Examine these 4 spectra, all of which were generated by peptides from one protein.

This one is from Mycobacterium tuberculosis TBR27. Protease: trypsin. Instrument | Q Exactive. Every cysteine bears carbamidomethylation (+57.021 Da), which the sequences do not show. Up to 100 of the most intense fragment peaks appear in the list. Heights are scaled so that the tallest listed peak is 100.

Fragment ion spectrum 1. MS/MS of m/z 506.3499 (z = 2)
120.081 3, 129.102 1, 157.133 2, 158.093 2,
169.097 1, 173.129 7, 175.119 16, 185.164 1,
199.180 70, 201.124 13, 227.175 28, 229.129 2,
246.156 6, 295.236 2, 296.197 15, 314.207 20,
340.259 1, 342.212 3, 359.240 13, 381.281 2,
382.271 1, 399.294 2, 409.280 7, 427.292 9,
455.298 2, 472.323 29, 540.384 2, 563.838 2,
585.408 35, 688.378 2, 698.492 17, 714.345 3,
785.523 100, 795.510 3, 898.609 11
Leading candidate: LLSLILLAR - 0.99
Assignments: 158.093 y1-17; 173.129 LS-28 internal; 175.119 y1; 199.180 a2; 201.124 LS internal; 227.175 b2; 229.129 y2-17; 246.156 y2; 296.197 b3-18; 314.207 b3; 340.259 LIL internal; 342.212 y3-17; 359.240 y3; 399.294 a4; 409.280 b4-18; 427.292 b4; 455.298 y4-17; 472.323 y4; 585.408 y5; 698.492 y6; 785.523 y7; 898.609 y8

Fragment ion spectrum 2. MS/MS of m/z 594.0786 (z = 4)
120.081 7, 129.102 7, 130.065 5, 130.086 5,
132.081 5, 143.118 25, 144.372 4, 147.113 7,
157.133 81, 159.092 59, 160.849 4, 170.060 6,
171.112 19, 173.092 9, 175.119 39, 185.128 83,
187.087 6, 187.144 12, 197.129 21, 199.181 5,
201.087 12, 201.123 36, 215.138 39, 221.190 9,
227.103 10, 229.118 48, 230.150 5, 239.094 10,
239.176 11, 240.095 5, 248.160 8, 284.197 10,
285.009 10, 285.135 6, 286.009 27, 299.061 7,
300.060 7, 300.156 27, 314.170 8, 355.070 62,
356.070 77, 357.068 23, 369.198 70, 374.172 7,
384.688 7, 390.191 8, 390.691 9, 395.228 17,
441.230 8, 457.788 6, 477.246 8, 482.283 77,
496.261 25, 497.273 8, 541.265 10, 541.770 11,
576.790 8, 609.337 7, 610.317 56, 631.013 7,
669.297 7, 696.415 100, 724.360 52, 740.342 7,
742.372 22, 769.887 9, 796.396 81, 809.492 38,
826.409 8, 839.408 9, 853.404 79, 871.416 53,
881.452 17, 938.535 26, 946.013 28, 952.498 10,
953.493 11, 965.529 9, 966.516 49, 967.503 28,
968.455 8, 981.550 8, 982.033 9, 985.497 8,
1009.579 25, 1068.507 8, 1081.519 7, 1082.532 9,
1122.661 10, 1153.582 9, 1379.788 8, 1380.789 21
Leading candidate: LAVEAPEFHSAVLAELTLIGHR - 0.99
Assignments: 120.081 imm(F); 157.133 a2; 175.119 y1; 185.128 b2; 284.197 b3; 300.156 AVE internal; 314.170 LAE internal; 369.198 y3; 374.172 PEF internal; 395.228 b4-18; 482.283 y4; 541.265 b10(2+); 541.770 b10(2+) 13C; 576.790 b11(2+); 669.297 PEFHSA internal; 696.415 y6; 809.492 y7; 938.535 y8; 1009.579 y9; 1081.519 b10; 1082.532 b10 13C; 1122.661 y10; 1379.788 y13

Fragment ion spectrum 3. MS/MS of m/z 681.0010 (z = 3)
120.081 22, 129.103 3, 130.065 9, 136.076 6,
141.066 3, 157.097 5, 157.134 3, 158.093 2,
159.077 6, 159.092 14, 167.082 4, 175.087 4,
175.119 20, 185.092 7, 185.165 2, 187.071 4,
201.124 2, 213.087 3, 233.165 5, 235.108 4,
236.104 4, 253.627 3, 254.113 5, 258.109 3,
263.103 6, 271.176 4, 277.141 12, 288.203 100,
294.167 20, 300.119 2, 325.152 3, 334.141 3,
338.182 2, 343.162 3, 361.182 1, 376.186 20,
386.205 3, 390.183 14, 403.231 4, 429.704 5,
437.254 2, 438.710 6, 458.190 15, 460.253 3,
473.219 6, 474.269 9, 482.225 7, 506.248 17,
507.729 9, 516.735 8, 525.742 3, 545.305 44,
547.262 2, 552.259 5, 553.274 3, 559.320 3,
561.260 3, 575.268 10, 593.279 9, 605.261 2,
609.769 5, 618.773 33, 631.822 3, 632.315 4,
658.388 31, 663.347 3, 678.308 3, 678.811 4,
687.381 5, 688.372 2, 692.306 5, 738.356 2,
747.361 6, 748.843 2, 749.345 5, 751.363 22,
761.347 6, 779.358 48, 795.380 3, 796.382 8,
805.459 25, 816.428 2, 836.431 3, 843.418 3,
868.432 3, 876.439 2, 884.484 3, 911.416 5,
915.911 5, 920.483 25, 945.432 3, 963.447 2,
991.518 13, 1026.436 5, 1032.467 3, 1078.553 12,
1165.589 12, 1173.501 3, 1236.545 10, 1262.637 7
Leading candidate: HRPDSWPSSADFIAADIR - 0.99
Assignments: 120.081 imm(F); 141.066 SA-18 internal; 157.097 PS-28 internal; 158.093 y1-17; 159.077 SA internal; 159.092 imm(W); 167.082 PS-18 internal; 175.119 y1; 185.092 PS internal; 187.071 AD internal; 213.087 PD internal; 235.108 DF-28 internal; 253.627 b4(2+); 258.109 AAD internal; 263.103 DF internal; 271.176 y2-17; 277.141 b2-17; 288.203 y2; 294.167 b2; 300.119 PDS internal; 334.141 ADF internal; 343.162 PSSA internal; 376.186 DFI internal; 386.205 y3-17; 390.183 b6(2+); 403.231 y3; 429.704 b7-18(2+); 438.710 b7(2+); 458.190 PSSAD internal; 473.219 b8-18(2+); 474.269 y4; 482.225 b8(2+); 506.248 b4; 516.735 b9-18(2+); 525.742 b9(2+); 545.305 y5; 552.259 b10-18(2+); 561.260 b10(2+); 575.268 b5-18; 593.279 b5; 605.261 PSSADF internal; 609.769 b11-18(2+); 618.773 b11(2+); 631.822 y12(2+); 632.315 y12(2+) 13C; 658.388 y6; 692.306 b12(2+); 748.843 b13(2+); 751.363 a6; 761.347 b6-18; 779.358 b6; 805.459 y7; 920.483 y8; 945.432 b8-18; 963.447 b8; 991.518 y9; 1032.467 b9-18; 1078.553 y10; 1165.589 y11; 1236.545 b11; 1262.637 y12

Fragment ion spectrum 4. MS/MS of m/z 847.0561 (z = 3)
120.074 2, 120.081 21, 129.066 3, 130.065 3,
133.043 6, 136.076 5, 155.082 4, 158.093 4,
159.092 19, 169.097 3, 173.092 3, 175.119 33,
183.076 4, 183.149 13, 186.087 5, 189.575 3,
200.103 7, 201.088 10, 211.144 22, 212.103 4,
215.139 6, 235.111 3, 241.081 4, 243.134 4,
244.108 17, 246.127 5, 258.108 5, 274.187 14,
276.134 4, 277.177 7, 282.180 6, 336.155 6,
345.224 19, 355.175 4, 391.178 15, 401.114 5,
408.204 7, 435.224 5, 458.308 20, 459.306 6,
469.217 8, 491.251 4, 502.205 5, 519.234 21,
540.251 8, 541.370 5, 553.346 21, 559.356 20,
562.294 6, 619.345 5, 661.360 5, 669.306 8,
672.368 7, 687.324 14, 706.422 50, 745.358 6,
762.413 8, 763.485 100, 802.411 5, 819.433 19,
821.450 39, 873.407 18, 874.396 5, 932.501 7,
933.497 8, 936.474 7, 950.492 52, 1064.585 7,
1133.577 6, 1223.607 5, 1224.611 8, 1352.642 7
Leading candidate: WGFQPAWNAEECLEDFTLAVR - 0.90
Assignments: 120.081 imm(F); 133.043 imm(C(cam)); 158.093 y1-17; 159.092 imm(W); 169.097 PA internal; 173.092 AE-28 internal; 175.119 y1; 183.076 AE-18 internal; 186.087 NA internal; 201.088 AE internal; 215.139 TL internal; 243.134 LE internal; 244.108 b2; 274.187 y2; 276.134 FQ internal; 345.224 y3; 355.175 PAW internal; 391.178 b3; 458.308 y4; 459.306 y4 13C; 469.217 PAWN internal; 502.205 b4-17; 519.234 b4; 540.251 PAWNA internal; 559.356 y5; 669.306 PAWNAE internal; 687.324 b6; 706.422 y6; 821.450 y7; 873.407 b7; 874.396 b7 13C; 950.492 y8; 1223.607 y10; 1224.611 y10 13C; 1352.642 y11

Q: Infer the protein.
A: Uncharacterized protein Rv2047c (Rv2047c, P9WIH5).

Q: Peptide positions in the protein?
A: HRPDSWPSSADFIAADIR (33-50), WGFQPAWNAEECLEDFTLAVR (237-257), LLSLILLAR (478-486), LAVEAPEFHSAVLAELTLIGHR (562-583).

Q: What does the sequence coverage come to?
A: That is 70 of 854 residues, so 8%.